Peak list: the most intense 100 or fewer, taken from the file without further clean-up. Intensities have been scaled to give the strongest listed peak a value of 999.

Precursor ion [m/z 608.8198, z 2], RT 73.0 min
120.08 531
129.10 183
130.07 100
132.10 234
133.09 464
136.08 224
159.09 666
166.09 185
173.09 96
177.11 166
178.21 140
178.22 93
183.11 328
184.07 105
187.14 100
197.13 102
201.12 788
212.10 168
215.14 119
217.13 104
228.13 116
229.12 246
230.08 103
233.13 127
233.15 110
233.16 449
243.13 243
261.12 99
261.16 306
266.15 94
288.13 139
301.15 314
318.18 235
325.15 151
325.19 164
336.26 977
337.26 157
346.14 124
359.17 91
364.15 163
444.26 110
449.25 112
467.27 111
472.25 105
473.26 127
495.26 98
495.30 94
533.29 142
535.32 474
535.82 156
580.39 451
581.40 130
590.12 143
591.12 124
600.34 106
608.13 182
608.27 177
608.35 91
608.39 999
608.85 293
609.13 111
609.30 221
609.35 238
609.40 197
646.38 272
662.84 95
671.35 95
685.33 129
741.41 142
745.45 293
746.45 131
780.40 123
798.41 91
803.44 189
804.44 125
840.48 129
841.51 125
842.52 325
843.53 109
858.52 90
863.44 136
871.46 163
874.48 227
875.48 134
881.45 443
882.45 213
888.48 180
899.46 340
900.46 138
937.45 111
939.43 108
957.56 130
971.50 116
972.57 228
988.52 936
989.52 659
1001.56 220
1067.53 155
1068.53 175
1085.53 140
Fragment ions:
132.10  y1
318.18  y2
803.44  y6
874.48  y7
988.52  y8
229.12  b2
685.33  b6
798.41  b7
899.46  b8
1085.53  b9
971.50  y8-NH3
325.15  b3-H2O
780.40  b7-H2O
881.45  b8-H2O
1067.53  b9-H2O
201.12  a2
871.46  a8
159.09  imm. W
875.48  y7 iso1
882.45  b8-H2O iso1
900.46  b8 iso1
989.52  y8 iso1
1068.53  b9-H2O iso1
Ranking: {"EVNADRITWL": "secure, 99%"}
Calculated mass: 1215.6248 Da | Mass error: +0.2 ppm | Intensity explained: 31% | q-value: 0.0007 | From protein: Protein-glutamine gamma-glutamyltransferase E (TGM3, Q08188) | Taxon: Homo sapiens | Residues whose order the peaks leave open: E1-V2, D5-R6

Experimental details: The material is from Homo sapiens. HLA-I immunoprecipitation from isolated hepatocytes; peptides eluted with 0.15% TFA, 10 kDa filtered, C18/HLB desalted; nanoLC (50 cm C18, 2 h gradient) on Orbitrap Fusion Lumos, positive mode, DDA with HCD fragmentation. Sample details: extract: HLA-I bound peptides (immunoprecipitation). The peptides were analyzed without enzymatic digestion. MS instrument: Orbitrap Fusion Lumos | fragmentation: HCD.